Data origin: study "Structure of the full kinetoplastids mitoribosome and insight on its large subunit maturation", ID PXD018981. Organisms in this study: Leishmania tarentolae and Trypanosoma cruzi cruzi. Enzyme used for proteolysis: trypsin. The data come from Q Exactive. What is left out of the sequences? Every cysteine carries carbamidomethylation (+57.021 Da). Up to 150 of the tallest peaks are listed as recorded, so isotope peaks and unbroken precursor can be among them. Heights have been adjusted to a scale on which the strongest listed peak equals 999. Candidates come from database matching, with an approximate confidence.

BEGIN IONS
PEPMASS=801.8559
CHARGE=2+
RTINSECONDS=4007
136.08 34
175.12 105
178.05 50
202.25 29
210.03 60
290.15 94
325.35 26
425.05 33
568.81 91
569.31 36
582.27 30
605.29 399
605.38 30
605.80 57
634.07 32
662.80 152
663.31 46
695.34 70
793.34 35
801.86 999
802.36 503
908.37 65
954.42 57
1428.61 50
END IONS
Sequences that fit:
1) YDDVRSGDIYEDR 0.99
Modifications: none; Theoretical neutral mass: 1601.6958 Da; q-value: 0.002
Explained peaks:
m/z 175.12: y1
m/z 290.15: y2
m/z 695.34: y5
m/z 954.42: y8
m/z 605.29: y10 2+
m/z 662.80: y11 2+
m/z 793.34: b7
m/z 908.37: b8
m/z 801.86: prec 2+
m/z 136.08: imm. Y
m/z 605.80: y10 2+ isotope
m/z 663.31: y11 2+ isotope
m/z 802.36: prec 2+ isotope